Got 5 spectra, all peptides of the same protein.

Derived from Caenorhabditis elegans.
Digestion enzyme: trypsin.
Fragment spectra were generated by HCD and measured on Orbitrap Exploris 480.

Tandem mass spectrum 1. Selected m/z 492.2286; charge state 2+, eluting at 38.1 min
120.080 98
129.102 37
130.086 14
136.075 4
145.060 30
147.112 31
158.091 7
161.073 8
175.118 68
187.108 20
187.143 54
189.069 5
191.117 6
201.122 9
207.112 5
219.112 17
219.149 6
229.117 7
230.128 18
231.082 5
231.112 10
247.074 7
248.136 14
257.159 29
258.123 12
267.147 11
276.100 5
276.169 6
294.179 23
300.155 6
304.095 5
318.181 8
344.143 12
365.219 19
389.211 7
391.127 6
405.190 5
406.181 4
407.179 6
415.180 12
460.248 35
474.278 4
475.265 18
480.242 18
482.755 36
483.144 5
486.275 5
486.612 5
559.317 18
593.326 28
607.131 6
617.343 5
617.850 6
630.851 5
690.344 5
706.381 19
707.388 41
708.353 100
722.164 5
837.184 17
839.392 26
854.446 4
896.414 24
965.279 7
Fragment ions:
120.080 F immonium
129.102 y1-H2O+
130.086 y1-NH3+
145.060 b2+
147.112 y1+
276.100 b3+
276.169 y2-H2O+
294.179 y2+
300.155 LDA internal
304.095 GMD internal
344.143 DLD internal
365.219 y3+
391.127 b4+
415.180 DLDA internal
480.242 y4+
593.326 y5+
690.344 y6-H2O+
708.353 y6+
839.392 y7+
896.414 y8+
Possible sequences:
  SGMDLDAFK: 0.99

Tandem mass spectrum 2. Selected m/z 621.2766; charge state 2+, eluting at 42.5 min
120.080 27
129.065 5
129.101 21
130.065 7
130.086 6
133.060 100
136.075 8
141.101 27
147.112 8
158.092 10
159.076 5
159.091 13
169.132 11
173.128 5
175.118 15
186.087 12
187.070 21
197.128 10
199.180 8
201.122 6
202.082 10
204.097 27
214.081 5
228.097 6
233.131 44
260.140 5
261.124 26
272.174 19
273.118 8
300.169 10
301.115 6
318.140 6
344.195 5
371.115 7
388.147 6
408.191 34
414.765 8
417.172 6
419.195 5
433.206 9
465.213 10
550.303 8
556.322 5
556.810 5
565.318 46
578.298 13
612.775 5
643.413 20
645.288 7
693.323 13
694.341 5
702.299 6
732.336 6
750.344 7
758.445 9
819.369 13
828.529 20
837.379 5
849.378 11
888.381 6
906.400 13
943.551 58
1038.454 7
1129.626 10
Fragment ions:
120.080 F immonium
133.060 y1+
186.087 y2-H2O+
187.070 y2-NH3+
197.128 b2-CH4SO+
202.082 SN internal
204.097 y2+
233.131 a2+
261.124 b2+
273.118 SNA internal
301.115 y3-NH3+
318.140 y3+
344.195 b3-CH4SO+
388.147 y4-NH3+
408.191 b3+
433.206 FGLD internal
465.213 b4+
550.303 a5+
578.298 b5+
693.323 b6+
732.336 b7-H2O+
750.344 b7+
819.369 b8-H2O+
837.379 b8+
906.400 b9-H2O+
1038.454 b10+
Possible sequences:
  M[Oxidation]LFGLDGSSNAN: 0.99

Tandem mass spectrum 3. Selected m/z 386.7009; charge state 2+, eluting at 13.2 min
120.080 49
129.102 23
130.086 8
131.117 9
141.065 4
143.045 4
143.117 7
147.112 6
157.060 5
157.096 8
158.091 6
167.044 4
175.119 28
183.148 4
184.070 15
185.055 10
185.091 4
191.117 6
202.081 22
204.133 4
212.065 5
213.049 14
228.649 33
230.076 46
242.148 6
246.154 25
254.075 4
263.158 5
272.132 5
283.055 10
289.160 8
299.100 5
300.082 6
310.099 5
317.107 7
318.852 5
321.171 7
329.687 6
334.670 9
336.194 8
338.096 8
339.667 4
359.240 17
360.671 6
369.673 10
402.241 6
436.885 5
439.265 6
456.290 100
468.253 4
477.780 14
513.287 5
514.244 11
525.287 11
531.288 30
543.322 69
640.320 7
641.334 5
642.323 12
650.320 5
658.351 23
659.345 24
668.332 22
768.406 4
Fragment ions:
157.096 SP-CO internal
158.091 y1-NH3+
175.119 y1+
185.091 SP internal
202.081 a2+
212.065 b2-H2O+
213.049 b2-NH3+
228.649 y4++
230.076 b2+
246.154 y2+
263.158 y5-H2O++
299.100 b3-H2O+
300.082 b3-NH3+
317.107 b3+
359.240 y3+
439.265 y4-NH3+
456.290 y4+
543.322 y5+
658.351 y6+
Possible sequences:
  NDSPLAR: 0.99

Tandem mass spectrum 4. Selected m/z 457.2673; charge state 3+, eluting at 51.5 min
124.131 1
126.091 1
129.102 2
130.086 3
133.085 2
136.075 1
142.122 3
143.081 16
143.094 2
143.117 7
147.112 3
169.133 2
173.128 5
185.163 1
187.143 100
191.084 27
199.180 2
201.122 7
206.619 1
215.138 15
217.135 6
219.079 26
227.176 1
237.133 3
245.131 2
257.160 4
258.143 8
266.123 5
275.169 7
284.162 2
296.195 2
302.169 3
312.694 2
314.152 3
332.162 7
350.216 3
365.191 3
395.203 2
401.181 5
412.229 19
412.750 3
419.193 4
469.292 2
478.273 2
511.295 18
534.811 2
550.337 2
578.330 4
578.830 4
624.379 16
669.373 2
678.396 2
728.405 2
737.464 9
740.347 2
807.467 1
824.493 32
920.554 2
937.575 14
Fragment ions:
129.102 y1-H2O+
130.086 y1-NH3+
147.112 y1+
173.128 LS-CO internal
187.143 a2+
191.084 SM-CO internal
201.122 LS internal
206.619 y3++
215.138 b2+
217.135 ML-CO internal
219.079 SM internal
237.133 VH internal
245.131 ML internal
257.160 y2-H2O+
258.143 y2-NH3+
266.123 HQ internal
275.169 y2+
284.162 b3-H2O+
302.169 b3+
312.694 y5++
314.152 LSM-H2O internal
332.162 LSM internal
350.216 IVH internal
365.191 VHQ internal
395.203 y3-NH3+
412.229 y3+
412.750 y7++
419.193 SMLS internal
469.292 y8++
478.273 IVHQ internal
511.295 y4+
534.811 y9++
578.330 y10++
578.830 y10++ isotope
624.379 y5+
728.405 b7-H2O+
737.464 y6+
807.467 y7-NH3+
824.493 y7+
920.554 y8-NH3+
937.575 y8+
Possible sequences:
  TLSMLSLIVHQK: 0.99

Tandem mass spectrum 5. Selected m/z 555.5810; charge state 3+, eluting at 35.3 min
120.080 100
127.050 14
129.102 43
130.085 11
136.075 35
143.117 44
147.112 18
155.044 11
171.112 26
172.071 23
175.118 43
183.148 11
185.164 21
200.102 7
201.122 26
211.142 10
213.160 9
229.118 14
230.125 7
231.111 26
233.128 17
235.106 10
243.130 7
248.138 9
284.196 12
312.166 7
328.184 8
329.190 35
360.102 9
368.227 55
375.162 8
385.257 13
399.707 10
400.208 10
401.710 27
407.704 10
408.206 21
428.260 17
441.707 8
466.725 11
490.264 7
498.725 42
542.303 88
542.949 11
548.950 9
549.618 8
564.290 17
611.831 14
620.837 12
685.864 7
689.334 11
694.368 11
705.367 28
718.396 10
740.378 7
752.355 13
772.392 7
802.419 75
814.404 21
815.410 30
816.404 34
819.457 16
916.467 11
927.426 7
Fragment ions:
120.080 F immonium
136.075 Y immonium
155.044 b2-NH3+
172.071 b2+
175.118 y1+
312.166 y3-NH3+
329.190 y3+
360.102 DDE internal
375.162 NPY internal
401.710 y7++
428.260 y4+
542.303 y5+
705.367 y6+
802.419 y7+
916.467 y8+
Possible sequences:
  GNDDEFANPYNVGPR: 0.99

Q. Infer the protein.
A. Transcription termination factor 2 (CELE_T23H2.3, P91494).

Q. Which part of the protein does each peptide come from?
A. TLSMLSLIVHQK (405-416), NDSPLAR (541-547), GNDDEFANPYNVGPR (709-723), SGMDLDAFK (756-764), MLFGLDGSSNAN (990-1001).

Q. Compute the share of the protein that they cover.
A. That is 55 of 1001 residues, so 5%.